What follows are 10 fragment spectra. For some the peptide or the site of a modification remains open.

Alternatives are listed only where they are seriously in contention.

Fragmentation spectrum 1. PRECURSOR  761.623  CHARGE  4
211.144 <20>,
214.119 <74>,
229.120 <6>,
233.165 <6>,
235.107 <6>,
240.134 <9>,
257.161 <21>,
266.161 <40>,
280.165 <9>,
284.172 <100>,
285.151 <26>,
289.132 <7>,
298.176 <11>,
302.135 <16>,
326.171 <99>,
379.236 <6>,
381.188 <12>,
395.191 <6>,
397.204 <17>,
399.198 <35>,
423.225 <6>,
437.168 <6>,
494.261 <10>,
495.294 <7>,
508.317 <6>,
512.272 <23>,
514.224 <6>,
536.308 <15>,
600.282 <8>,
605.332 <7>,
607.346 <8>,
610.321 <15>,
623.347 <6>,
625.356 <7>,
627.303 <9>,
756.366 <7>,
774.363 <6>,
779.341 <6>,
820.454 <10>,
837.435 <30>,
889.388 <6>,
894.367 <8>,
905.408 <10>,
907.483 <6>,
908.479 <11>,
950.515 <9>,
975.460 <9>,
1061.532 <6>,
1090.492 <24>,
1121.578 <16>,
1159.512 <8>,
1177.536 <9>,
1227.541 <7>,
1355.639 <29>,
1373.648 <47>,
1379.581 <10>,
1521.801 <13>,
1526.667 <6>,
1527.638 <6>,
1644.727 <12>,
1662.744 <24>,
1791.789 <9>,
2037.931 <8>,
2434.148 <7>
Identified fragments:
284.172 → y2
399.198 → y3
514.224 → y4
627.303 → y5
774.363 → y6
889.388 → y7
1177.536 → y9
1373.648 → y11
1662.744 → y14
905.408 → y15^2
2037.931 → y17
2434.148 → y21
214.119 → b3
285.151 → b4
495.294 → b6
610.321 → b7
820.454 → b9
907.483 → b10
1121.578 → b12
266.161 → y2-H2O
381.188 → y3-H2O
756.366 → y6-H2O
1159.512 → y9-H2O
1355.639 → y11-H2O
779.341 → y13-H2O^2
1644.727 → y14-H2O
1791.789 → y15-H2O
257.161 → a4
211.144 → internal PL
229.120 → internal LD
235.107 → internal FS
280.165 → internal PIS-H2O
289.132 → internal C[Carbamidomethyl]K
298.176 → internal PIS
302.135 → internal SVD
326.171 → internal PLD
397.204 → internal APLD
423.225 → internal PLDP
437.168 → internal FSSD
512.272 → internal PISVD
536.308 → internal PLDPI
600.282 → internal PVC[Carbamidomethyl]KD
625.356 → internal PISVDL
Best candidate: GGVAPLDPISVDLFSSDPVC[Carbamidomethyl]KDFLDN[Deamidated]HK
Reliability: 99%
Not ruled out: none
Neutral mass: 3042.463 Da

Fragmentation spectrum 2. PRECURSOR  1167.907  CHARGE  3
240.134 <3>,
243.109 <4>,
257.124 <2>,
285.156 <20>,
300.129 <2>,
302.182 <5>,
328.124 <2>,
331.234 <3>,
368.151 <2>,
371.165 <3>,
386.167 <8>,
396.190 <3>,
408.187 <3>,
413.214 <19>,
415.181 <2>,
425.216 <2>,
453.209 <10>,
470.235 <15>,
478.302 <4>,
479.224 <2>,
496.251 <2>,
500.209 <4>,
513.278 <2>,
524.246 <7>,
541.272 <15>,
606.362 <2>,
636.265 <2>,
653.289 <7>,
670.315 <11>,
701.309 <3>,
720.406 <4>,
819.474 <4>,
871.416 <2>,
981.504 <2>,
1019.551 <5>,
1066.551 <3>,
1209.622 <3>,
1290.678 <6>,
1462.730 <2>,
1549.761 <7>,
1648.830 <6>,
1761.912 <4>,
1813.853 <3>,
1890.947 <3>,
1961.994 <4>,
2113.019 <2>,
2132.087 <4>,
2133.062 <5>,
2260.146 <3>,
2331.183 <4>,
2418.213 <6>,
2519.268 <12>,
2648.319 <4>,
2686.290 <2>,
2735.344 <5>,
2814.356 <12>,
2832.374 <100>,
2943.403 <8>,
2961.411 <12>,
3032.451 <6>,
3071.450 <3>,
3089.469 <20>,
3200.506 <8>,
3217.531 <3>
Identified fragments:
331.234 → y3
478.302 → y4
606.362 → y5
720.406 → y6
819.474 → y7
1019.551 → y9
1290.678 → y11
1462.730 → y13
1549.761 → y14
1648.830 → y15
1761.912 → y16
1890.947 → y17
1961.994 → y18
981.504 → y18^2
2132.087 → y20
1066.551 → y20^2
2260.146 → y21
2331.183 → y22
2418.213 → y23
1209.622 → y23^2
2519.268 → y24
2648.319 → y25
2735.344 → y26
2832.374 → y27
2961.411 → y28
3032.451 → y29
3089.469 → y30
3217.531 → y31
285.156 → b2
413.214 → b3
470.235 → b4
541.272 → b5
670.315 → b6
2814.356 → y27-H2O
2943.403 → y28-H2O
3200.506 → y31-NH3
396.190 → b3-NH3
453.209 → b4-NH3
524.246 → b5-NH3
653.289 → b6-NH3
513.278 → a5
243.109 → internal NQ
257.124 → internal QGA
300.129 → internal NQG
371.165 → internal NQGA
386.167 → internal QGAE
415.181 → internal PSET
Best candidate: [Carbamidomethyl]-INQGAEPSETSAQGIAEIVSGDRDAEVNQFLAK
Reliability: 70%
Not ruled out: none
Neutral mass: 3500.699 Da

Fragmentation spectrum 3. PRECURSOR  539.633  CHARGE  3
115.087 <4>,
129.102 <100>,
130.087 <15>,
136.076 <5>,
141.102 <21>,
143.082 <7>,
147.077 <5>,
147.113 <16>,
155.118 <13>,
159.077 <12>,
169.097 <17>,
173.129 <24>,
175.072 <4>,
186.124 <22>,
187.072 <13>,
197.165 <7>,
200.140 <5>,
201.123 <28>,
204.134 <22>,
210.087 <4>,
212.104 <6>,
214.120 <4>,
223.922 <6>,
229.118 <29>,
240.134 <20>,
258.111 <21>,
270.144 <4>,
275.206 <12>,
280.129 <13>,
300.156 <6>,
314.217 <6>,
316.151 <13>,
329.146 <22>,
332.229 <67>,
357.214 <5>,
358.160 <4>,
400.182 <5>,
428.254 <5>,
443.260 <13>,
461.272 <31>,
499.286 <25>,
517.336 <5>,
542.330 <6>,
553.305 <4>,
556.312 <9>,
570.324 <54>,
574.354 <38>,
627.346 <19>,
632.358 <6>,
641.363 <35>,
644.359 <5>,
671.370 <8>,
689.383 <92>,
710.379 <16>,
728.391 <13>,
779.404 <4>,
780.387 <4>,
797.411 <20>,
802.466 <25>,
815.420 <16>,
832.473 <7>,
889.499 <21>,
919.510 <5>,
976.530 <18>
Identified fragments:
147.113 → y1
332.229 → y2
461.272 → y3
574.354 → y4
689.383 → y5
802.466 → y6
889.499 → y7
976.530 → y8
357.214 → b3
428.254 → b4
499.286 → b5
570.324 → b6
641.363 → b7
728.391 → b8
815.420 → b9
129.102 → y1-H2O
130.087 → y1-NH3
314.217 → y2-H2O
443.260 → y3-H2O
671.370 → y5-H2O
553.305 → b6-NH3
710.379 → b8-H2O
797.411 → b9-H2O
542.330 → a6
115.087 → internal AA-CO
143.082 → internal AA
147.077 → internal SS-CO
159.077 → internal AS
173.129 → internal SL-CO
175.072 → internal SS
187.072 → internal DA
201.123 → internal SL
214.120 → internal AAA
229.118 → internal LD
258.111 → internal DAA
300.156 → internal LDA
316.151 → internal SLD
329.146 → internal DAAA
358.160 → internal DLE
Best candidate: KLDAAAASSLDLEK[Carbamidomethyl]K
Reliability: 70%
Not ruled out: none
Neutral mass: 1615.877 Da

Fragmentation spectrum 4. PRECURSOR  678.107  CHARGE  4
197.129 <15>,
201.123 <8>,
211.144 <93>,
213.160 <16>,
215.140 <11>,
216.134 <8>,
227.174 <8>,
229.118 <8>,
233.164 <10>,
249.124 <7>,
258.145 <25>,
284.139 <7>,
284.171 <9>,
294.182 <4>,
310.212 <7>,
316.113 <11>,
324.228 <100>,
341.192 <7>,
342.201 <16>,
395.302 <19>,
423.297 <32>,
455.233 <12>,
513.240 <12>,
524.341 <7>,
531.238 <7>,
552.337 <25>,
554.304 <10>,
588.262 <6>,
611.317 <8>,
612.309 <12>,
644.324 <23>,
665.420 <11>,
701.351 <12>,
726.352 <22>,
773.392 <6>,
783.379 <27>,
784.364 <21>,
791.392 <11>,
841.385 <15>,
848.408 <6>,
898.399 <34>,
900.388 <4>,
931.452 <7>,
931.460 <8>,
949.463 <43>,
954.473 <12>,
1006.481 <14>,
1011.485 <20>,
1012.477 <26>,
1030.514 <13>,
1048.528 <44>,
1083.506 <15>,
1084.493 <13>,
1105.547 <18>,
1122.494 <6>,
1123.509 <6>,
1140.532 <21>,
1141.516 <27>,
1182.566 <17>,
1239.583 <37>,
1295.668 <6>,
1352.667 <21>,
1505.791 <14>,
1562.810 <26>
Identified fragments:
284.171 → y2
341.192 → y3
455.233 → y4
554.304 → y5
726.352 → y6
783.379 → y7
898.399 → y8
1011.485 → y9
1140.532 → y10
1239.583 → y11
1352.667 → y12
1562.810 → y14
216.134 → b2
531.238 → b5
644.324 → b6
791.392 → b7
949.463 → b9
1048.528 → b10
1123.509 → y10-NH3
931.452 → b9-H2O
1030.514 → b10-H2O
258.145 → internal TGV
310.212 → internal VPI
316.113 → internal GEE
324.228 → internal PIL
342.201 → internal LVE
423.297 → internal VPIL
552.337 → internal PILVE
665.420 → internal PILVEL
Best candidate: SKGEELFTGVVPILVELDGD[Carbamidomethyl]VNGHK
Reliability: 55%
Not ruled out: SKGEELFTGVVPILVELD[Carbamidomethyl]GDVNGHK 15%
Neutral mass: 2708.399 Da

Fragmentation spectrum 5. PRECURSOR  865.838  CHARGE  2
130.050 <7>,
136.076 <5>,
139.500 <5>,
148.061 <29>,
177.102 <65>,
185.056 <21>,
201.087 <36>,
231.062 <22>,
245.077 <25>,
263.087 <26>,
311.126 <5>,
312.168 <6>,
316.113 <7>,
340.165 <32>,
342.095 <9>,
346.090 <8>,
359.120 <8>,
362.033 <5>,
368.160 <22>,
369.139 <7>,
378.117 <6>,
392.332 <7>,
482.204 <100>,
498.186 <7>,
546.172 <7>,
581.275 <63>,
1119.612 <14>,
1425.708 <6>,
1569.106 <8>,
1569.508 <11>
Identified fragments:
148.061 → y1
263.087 → y2
378.117 → y3
368.160 → b2
482.204 → b3
581.275 → b4
130.050 → y1-H2O
245.077 → y2-H2O
177.102 → a1
340.165 → a2
201.087 → internal EA
231.062 → internal DD
316.113 → internal DEA
346.090 → internal DDD
359.120 → internal NDE
136.076 → immonium Y
Best candidate: [Carbamidomethyl]-FYNVVNDEAEDDDE
Reliability: 40%
Not ruled out: none
Neutral mass: 1729.661 Da

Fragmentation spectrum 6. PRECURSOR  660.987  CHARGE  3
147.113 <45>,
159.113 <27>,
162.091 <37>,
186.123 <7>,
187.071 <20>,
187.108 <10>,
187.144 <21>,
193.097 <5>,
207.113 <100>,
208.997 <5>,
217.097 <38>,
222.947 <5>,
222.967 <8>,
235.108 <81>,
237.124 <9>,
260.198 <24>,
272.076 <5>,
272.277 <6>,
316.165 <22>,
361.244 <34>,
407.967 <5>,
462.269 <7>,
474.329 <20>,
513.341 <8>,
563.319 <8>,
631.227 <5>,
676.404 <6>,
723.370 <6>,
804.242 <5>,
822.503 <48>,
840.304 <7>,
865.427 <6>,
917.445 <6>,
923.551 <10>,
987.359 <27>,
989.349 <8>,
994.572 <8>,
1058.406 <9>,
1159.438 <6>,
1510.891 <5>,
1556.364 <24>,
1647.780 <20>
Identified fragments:
147.113 → y1
260.198 → y2
361.244 → y3
474.329 → y4
822.503 → y7
923.551 → y8
1647.780 → y16
917.445 → y18^2
235.108 → b2
987.359 → b10
1058.406 → b11
1159.438 → b12
865.427 → y17-NH3^2
217.097 → b2-H2O
316.165 → b3-H2O
207.113 → a2
159.113 → internal SV-CO
186.123 → internal GK
187.071 → internal GE
187.108 → internal SV
462.269 → internal YGKL
Best candidate: FSVSGEGEGDATYGKLTLK and a sodium ion in place of a proton (+21.982 Da), position not fixed by the fragments
Reliability: 90%
Not ruled out: none
Neutral mass: 1979.939 Da

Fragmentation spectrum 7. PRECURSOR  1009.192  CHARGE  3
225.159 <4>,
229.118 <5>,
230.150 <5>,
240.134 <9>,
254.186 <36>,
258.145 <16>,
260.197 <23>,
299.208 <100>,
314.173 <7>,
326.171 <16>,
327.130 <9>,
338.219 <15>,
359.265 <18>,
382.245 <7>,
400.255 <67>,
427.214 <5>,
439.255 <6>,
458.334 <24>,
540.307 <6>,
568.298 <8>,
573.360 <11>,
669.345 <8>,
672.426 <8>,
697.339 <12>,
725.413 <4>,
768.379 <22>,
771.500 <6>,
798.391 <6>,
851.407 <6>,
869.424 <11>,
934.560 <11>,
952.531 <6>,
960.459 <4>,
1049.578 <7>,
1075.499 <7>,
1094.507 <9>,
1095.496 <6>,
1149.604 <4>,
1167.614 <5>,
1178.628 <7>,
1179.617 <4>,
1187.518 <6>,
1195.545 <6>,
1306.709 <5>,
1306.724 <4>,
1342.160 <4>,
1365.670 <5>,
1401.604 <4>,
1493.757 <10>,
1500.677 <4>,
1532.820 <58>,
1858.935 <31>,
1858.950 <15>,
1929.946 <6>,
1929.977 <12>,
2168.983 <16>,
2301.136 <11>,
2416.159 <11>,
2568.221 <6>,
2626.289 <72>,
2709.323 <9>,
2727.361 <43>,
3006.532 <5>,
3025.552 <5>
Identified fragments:
260.197 → y2
359.265 → y3
458.334 → y4
573.360 → y5
672.426 → y6
771.500 → y7
934.560 → y8
1049.578 → y9
1178.628 → y10
1306.724 → y11
1532.820 → y13
1858.950 → y16
1929.977 → y17
2301.136 → y20
2416.159 → y21
2626.289 → y23
2727.361 → y24
299.208 → b2
400.255 → b3
725.413 → b6
1167.614 → b10
1493.757 → b13
2568.221 → b22
2709.323 → y24-H2O
382.245 → b3-H2O
1149.604 → b10-H2O
3025.552 → p
229.118 → internal ID
230.150 → internal KT
240.134 → internal EK-H2O
258.145 → internal EK
314.173 → internal VVD
326.171 → internal PID
327.130 → internal PND
439.255 → internal PIDL
568.298 → internal PIDLE
697.339 → internal PIDLEE
Best candidate: [Carbamidomethyl]-LKTPIDLEEAPNDPEKEDYVVDVVLK
Reliability: 70%
Not ruled out: none
Neutral mass: 3024.554 Da

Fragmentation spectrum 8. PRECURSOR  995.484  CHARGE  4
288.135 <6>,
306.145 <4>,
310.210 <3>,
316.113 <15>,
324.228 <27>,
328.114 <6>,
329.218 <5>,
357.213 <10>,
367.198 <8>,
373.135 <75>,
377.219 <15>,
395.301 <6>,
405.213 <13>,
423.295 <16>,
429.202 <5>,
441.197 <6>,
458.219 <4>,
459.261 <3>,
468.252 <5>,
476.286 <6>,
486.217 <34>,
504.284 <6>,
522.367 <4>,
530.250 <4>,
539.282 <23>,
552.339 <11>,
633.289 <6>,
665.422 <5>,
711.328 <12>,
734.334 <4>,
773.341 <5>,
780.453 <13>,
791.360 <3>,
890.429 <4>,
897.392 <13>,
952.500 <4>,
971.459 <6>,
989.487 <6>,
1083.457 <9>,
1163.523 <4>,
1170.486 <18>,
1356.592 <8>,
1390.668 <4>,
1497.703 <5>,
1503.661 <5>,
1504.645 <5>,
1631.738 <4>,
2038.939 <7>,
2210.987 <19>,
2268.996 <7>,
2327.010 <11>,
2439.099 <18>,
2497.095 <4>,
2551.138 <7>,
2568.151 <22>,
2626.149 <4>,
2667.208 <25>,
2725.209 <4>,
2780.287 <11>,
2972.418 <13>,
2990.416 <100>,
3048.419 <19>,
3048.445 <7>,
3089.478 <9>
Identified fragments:
367.198 → y3
468.252 → y4
539.282 → y5
711.328 → y7
897.392 → y9
1083.457 → y11
1170.486 → y12
1356.592 → y14
1503.661 → y15
1631.738 → y16
2038.939 → y20
2210.987 → y22
1163.523 → y23^2
2439.099 → y24
2568.151 → y25
2667.208 → y26
2780.287 → y27
1390.668 → y27^2
2990.416 → y29
3089.478 → y30
373.135 → b3
486.217 → b4
633.289 → b5
734.334 → b6
791.360 → b7
890.429 → b8
989.487 → b9
2551.138 → y25-NH3
2972.418 → y29-H2O
773.341 → b7-H2O
288.135 → internal FTG-H2O
306.145 → internal FTG
310.210 → internal VPI
316.113 → internal EGE
324.228 → internal PIL
357.213 → internal TGVV
405.213 → internal FTGV
423.295 → internal VPIL
552.339 → internal PILVE
665.422 → internal PILVEL
Best candidate: [Carbamidomethyl]-GEELFTGVVPILVELDGDVNGHKFSVSGEGEGDATYGK
Reliability: 75%
Not ruled out: none
Neutral mass: 3977.907 Da

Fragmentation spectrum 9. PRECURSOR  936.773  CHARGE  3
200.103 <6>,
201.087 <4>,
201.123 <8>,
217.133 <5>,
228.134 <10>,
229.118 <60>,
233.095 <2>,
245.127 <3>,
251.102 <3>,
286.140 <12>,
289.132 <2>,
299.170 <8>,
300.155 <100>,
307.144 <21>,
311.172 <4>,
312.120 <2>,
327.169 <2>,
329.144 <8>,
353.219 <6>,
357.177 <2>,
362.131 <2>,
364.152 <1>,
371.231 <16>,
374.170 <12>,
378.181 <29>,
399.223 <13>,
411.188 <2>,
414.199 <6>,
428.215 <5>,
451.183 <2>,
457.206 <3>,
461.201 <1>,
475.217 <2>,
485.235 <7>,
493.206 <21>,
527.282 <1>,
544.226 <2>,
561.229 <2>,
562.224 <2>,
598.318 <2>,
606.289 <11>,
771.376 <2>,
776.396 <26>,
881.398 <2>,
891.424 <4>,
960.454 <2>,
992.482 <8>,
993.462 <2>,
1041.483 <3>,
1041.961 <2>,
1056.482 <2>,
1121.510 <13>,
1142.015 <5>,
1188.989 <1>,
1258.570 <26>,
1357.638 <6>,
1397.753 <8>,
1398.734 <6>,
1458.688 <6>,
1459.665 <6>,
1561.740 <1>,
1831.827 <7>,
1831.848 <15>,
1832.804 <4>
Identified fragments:
307.144 → y2
378.181 → y3
493.206 → y4
606.289 → y5
776.396 → y7
891.424 → y8
1121.510 → y10
1258.570 → y11
1357.638 → y12
1458.688 → y13
1831.848 → y16
1041.483 → y18^2
229.118 → b2
300.155 → b3
399.223 → b4
527.282 → b5
598.318 → b6
289.132 → y2-H2O
201.123 → a2
371.231 → a4
200.103 → internal QA
201.087 → internal AE
217.133 → internal PF-CO
228.134 → internal VQ
245.127 → internal PF
251.102 → internal YS
286.140 → internal DAV
299.170 → internal AVQ
329.144 → internal QAE
364.152 → internal AEY
374.170 → internal PFE
414.199 → internal DAVQ
428.215 → internal VQAE
451.183 → internal AEYS
461.201 → internal SPFE
475.217 → internal PFET
Best candidate: IDAVQAEYSPFETVHETN[Deamidated]GLIDAC[Carbamidomethyl]K
Reliability: 99%
Not ruled out: none
Neutral mass: 2807.297 Da

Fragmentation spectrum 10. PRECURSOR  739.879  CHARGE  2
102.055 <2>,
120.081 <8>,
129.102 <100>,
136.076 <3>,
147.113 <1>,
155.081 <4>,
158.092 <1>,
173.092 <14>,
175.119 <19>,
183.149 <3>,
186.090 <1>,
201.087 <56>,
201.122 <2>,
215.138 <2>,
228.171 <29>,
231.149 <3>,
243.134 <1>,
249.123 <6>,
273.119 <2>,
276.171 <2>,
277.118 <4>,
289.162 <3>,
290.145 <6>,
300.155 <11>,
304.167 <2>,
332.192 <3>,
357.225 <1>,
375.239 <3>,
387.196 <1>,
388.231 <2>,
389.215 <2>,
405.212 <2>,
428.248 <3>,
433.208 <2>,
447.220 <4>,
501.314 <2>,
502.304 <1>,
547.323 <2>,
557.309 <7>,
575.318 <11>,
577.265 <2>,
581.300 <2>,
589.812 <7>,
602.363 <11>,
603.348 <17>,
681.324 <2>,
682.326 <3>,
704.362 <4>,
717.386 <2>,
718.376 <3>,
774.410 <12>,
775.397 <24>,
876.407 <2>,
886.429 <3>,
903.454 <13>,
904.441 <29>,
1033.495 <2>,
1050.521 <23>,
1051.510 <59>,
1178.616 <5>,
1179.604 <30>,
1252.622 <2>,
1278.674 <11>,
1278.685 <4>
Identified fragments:
175.119 → y1
290.145 → y2
389.215 → y3
502.304 → y4
603.348 → y5
718.376 → y6
775.397 → y7
904.441 → y8
1051.510 → y9
1179.604 → y10
1278.674 → y11
201.087 → b2
300.155 → b3
428.248 → b4
575.318 → b5
704.362 → b6
876.407 → b8
158.092 → y1-NH3
273.119 → y2-NH3
886.429 → y8-H2O
1033.495 → y9-H2O
581.300 → y10-H2O^2
557.309 → b5-H2O
173.092 → a2
547.323 → a5
215.138 → internal TL
228.171 → internal VK
249.123 → internal FE-CO
276.171 → internal KF
277.118 → internal FE
375.239 → internal VKF
405.212 → internal KFE
102.055 → immonium E
120.081 → immonium F
Best candidate: AEVKFEGDTLVN[Deamidated]R
Reliability: 99%
Not ruled out: none
Neutral mass: 1477.743 Da

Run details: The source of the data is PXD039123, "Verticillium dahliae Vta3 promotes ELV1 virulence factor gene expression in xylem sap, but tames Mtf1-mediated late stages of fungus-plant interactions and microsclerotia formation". Species of origin: Verticillium dahliae JR2. Mycelium grown 5 days in potato dextrose medium; protein extraction, GFP-Trap agarose pull-down, chloroform-methanol extraction, trypsin digest with RapiGest, StageTip cleanup; nanoLC-MS/MS on Q Exactive HF (HCD), MaxQuant/Perseus label-free analysis. Digested with trypsin. Analysis was carried out on Q Exactive HF. Fragment m/z values are singly charged equivalents where a charge could be assigned, and as recorded otherwise.